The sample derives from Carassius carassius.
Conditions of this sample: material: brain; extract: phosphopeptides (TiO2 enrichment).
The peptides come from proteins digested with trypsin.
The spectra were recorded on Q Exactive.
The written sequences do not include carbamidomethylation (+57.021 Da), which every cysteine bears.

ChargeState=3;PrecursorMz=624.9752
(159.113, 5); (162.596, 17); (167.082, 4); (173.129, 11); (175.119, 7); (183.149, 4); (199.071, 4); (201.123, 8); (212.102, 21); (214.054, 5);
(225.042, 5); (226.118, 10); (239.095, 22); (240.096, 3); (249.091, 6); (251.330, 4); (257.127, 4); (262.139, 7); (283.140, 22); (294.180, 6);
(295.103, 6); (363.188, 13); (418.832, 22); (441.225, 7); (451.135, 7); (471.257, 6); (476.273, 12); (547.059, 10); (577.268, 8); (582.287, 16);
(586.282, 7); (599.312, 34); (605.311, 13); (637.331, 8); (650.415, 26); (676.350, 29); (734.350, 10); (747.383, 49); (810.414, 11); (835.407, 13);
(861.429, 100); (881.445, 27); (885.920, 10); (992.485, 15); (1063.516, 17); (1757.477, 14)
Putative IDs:
#1 NKQDLPNAMNAAEITDK - low
#2 NKQDLPNAMNAAELTDK - low
These differ only by I and L, which have the same mass.
Precursor neutral mass: 1871.904 Da
Ion assignments (top candidate):
262.139 → y2+ +DK
363.188 → y3+ +T
476.273 → y4+ +I
605.311 → y5+ +E
676.350 → y6+ +A
747.383 → y7+ +A
861.429 → y8+ +N
992.485 → y9+ +M
1063.516 → y10+ +A
599.312 → b5+
810.414 → b7+ +PN
881.445 → b8+ +A
441.225 → b8++
226.118 → b2-NH3+
582.287 → b5-NH3+
212.102 → PN internal
283.140 → PNA internal